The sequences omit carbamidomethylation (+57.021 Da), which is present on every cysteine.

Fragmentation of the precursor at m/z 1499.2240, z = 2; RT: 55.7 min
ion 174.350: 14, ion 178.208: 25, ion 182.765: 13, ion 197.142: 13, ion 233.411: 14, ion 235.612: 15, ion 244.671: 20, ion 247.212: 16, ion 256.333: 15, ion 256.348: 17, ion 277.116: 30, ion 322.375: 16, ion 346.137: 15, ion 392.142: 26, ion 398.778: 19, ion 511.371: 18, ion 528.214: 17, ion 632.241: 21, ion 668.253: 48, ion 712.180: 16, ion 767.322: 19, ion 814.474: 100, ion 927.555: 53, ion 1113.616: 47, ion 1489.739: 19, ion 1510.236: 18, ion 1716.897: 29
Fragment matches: {"277.116": "int FE", "392.142": "b3", "668.253": "b5", "767.322": "b6", "814.474": "y7", "927.555": "y8", "1113.616": "y10", "1716.897": "y15"}
Possible peptides:
- (+42.01)-EGYFEVADGGTIFLDEVGELPLTTQVR (prob. 40%)
Neutral mass: 2996.433 Da

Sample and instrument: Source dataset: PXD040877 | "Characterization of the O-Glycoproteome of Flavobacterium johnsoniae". The sample was prepared from Flavobacterium johnsoniae UW101. The proteins underwent trypsin digestion. MS/MS acquired on Orbitrap Fusion Lumos.